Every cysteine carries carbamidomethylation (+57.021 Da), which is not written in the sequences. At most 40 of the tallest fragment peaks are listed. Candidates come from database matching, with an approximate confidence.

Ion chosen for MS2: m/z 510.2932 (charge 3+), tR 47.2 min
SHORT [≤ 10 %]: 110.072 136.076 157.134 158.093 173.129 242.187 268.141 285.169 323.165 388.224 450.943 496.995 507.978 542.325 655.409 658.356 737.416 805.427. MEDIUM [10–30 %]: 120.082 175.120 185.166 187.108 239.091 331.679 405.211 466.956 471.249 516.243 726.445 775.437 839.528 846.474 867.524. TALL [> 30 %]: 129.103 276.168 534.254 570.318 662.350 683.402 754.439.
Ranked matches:
1) QRWVLALKEETR 99%
Elemental formula: C68H113N21O19 | Theoretical neutral mass: 1527.8522 Da | Mass error: +3.7 ppm | Share of listed intensity explained: 76% | Protein: Tyrosine-protein kinase ITK/TSK (ITK, Q08881) | Protein positions: 100-111 | Taxon: Homo sapiens | Precursor neutral mass: 1527.858 Da
Explained peaks: [(158.093, "y1-NH3"), (175.120, "y1"), (242.187, "internal-LK"), (268.141, "b2-NH3"), (276.168, "y2"), (285.169, "b2"), (323.165, "y5-NH3^2+"), (331.679, "y5^2+"), (388.224, "y6^2+"), (405.211, "y3"), (471.249, "b3"), (516.243, "y4-H2O"), (534.254, "y4"), (542.325, "a4"), (570.318, "b4"), (655.409, "a5"), (662.350, "y5"), (683.402, "b5"), (726.445, "a6"), (737.416, "b6-NH3"), (754.439, "b6"), (775.437, "y6"), (839.528, "a7"), (846.474, "y7"), (867.524, "b7")]

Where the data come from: Material from Homo sapiens was analysed. Proteins were subjected to digestion with trypsin. Method used for fragmentation: HCD.